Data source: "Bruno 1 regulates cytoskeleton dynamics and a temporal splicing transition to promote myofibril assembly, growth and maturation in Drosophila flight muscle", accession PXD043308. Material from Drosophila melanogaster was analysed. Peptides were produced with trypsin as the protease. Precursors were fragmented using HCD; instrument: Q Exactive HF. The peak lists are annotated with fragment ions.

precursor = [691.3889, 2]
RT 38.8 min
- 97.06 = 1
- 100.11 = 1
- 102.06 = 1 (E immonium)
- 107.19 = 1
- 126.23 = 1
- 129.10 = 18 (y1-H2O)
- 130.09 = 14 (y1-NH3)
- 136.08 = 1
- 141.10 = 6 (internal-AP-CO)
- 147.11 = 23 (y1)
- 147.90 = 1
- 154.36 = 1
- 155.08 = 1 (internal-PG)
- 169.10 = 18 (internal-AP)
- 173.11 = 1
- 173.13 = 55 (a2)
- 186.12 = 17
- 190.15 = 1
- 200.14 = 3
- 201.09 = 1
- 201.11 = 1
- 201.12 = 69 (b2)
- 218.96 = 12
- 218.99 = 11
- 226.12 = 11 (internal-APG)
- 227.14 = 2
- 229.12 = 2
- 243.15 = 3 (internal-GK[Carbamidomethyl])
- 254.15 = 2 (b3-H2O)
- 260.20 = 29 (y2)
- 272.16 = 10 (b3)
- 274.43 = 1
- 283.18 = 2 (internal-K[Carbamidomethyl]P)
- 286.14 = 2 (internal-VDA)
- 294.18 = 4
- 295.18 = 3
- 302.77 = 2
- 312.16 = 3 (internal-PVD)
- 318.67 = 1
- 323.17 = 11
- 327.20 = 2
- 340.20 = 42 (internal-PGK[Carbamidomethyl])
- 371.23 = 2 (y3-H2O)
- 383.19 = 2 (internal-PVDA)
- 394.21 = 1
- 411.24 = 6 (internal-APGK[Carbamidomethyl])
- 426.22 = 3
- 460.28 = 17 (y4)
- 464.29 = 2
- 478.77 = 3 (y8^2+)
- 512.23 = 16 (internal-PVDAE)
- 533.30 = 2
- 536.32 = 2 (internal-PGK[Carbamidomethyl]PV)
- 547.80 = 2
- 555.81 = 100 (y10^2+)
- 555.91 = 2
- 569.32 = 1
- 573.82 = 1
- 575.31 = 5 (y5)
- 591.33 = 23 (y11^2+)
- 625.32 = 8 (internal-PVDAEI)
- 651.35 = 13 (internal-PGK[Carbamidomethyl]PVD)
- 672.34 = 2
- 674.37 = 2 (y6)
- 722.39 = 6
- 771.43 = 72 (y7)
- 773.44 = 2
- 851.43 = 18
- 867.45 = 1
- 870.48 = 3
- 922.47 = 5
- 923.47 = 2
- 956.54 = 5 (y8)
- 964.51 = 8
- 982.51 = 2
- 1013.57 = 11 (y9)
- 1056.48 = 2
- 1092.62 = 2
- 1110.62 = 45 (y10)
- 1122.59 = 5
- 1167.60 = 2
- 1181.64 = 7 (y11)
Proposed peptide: SLAPGK[Carbamidomethyl]PVDAEIK (confidence 90%)
Monoisotopic mass: 1380.7613 Da | Precursor error: +1.4 ppm | Share of listed intensity explained: 80% | Species: Drosophila melanogaster | Order taken from the database: S1-L2, A10-E11